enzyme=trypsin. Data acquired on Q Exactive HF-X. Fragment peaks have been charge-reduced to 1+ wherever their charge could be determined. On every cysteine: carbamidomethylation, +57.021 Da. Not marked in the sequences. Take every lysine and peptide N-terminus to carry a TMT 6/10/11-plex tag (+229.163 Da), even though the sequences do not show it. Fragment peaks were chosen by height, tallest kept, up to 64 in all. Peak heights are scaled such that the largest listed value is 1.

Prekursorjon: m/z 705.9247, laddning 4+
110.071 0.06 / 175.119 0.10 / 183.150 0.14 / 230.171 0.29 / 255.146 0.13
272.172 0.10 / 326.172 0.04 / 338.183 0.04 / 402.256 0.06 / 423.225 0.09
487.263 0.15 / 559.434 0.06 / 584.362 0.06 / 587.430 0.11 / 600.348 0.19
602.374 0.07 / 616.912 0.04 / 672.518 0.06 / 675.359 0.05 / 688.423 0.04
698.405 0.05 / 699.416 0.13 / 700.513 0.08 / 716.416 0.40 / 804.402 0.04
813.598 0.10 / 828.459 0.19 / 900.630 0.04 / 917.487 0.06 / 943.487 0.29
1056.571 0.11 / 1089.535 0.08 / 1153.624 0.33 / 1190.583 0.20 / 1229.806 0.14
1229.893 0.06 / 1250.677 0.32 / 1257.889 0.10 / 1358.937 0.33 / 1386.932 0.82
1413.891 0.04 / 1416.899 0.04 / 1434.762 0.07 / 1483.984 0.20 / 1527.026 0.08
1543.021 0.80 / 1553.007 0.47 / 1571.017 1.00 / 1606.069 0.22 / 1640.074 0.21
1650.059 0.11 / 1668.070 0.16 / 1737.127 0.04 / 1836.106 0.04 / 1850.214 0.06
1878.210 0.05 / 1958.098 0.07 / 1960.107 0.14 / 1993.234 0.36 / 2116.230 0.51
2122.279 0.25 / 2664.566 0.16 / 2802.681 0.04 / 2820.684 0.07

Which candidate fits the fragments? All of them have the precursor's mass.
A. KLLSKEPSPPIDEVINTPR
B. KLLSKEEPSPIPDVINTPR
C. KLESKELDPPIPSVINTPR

KLLSKEPSPPIDEVINTPR, labeled A. Matched fragment ions of the b and y series: 23 for A, 13 for B and 8 for C.

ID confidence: 0.99
Explained peaks: y1 (175.12), intact tag (230.17), y2-NH3 (255.15), y2 (272.17), int PID (326.17), int PPID (423.23), y4 (487.26), a1 (559.43), int KEP (584.36), b1 (587.43), y5 (600.35), a2 (672.52), y6 (699.42), b2 (700.51), b3 (813.60), y7 (828.46), b4 (900.63), y8 (943.49), y9 (1056.57), y10 (1153.62), a5 (1229.89), y11 (1250.68), b5 (1257.89), a6 (1358.94), b6 (1386.93), y13 (1434.76), b7 (1483.98), a8 (1543.02), b8-H2O (1553.01), b8 (1571.02), a9 (1640.07), b9-H2O (1650.06), b9 (1668.07), a11 (1850.21), b11 (1878.21), b12 (1993.23), b13 (2122.28), parent (2820.68)